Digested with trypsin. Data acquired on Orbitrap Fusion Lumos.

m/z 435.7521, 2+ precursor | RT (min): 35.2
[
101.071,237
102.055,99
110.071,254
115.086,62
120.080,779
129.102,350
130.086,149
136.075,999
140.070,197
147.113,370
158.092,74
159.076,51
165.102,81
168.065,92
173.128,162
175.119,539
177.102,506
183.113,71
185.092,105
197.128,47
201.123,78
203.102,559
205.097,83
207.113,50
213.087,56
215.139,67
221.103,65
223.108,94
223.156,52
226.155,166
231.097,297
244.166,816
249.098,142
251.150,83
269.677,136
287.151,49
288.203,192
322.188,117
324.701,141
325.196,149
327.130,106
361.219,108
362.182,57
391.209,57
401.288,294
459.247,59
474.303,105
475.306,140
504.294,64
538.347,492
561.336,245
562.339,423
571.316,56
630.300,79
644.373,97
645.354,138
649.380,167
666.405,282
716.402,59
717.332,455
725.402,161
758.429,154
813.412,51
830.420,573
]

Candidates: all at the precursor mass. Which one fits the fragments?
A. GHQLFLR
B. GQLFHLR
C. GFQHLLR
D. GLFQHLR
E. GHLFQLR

GFQHLLR, candidate C. Per candidate, the matched b and y ions number 2 for A, 2 for B, 7 for C, 2 for D and 2 for E.

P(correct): 0.98
Fragment matches:
y1 175.119
y2 288.203
y3 401.288
y4 538.347
y4^2+ 269.677
y5 666.405
b2 205.097
y1-NH3 158.092
y5-NH3 649.380
y5-NH3^2+ 325.196
a2 177.102
immonium Q 101.071
immonium H 110.071
immonium F 120.080